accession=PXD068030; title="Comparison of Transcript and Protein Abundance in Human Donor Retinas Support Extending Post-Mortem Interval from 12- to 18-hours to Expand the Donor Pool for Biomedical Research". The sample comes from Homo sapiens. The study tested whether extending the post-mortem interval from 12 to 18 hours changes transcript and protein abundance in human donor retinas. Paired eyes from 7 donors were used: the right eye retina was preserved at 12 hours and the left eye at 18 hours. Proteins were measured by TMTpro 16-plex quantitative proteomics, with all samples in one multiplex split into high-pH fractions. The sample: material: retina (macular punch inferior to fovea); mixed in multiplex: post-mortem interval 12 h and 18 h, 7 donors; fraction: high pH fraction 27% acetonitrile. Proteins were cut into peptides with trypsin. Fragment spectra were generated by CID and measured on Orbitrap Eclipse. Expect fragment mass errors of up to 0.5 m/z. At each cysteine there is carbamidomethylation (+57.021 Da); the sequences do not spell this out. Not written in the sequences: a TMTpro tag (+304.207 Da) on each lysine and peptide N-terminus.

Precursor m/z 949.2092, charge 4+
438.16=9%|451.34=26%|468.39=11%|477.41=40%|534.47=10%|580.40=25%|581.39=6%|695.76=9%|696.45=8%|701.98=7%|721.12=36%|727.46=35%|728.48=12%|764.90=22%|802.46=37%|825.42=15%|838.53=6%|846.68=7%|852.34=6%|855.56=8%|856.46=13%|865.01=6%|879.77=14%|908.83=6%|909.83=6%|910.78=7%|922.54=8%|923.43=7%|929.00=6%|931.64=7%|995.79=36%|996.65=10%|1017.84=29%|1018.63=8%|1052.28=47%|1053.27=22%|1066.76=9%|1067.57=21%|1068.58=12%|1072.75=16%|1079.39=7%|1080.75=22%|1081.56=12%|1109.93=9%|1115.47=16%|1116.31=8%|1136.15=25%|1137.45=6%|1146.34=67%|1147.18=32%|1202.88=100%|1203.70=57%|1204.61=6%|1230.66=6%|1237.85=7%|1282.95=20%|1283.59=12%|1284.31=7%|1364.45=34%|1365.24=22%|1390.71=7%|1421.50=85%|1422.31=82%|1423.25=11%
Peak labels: 1202.88 (b18(2+)), 1421.50 (b21(2+)), 1146.34 (b17(2+)), 1052.28 (b15(2+)), 477.41 (y5(2+)), 995.79 (b14(2+)), 727.46 (y3), 1364.45 (b20(2+)), 451.34 (y1), 580.40 (y2), 1080.75 (b16(2+)), 1067.57 (y6), 1282.95 (b19(2+)), 856.46 (y4), 728.48 (y3 M+1), 1068.58 (y6 M+1), 534.47 (y6(2+)), 695.76 (y8(2+)), 922.54 (b13-H2O(2+)), 931.64 (b13(2+)), 1390.71 (y8), 581.39 (y2 M+1), 1230.66 (y7), 838.53 (y4-H2O)
Matches:
1. VDILENQTMDNHM(ox)QLGMICYNPEFEK (50%)
2. VDILENQTM(ox)DNHMQLGMICYNPEFEK (40%)
3. VDILENQTMDNHMQLGM(ox)ICYNPEFEK (5%)
Protein match: Glutathione S-transferase Mu 1 (GSTM1, P09488) | Observed mass: 3792.808 Da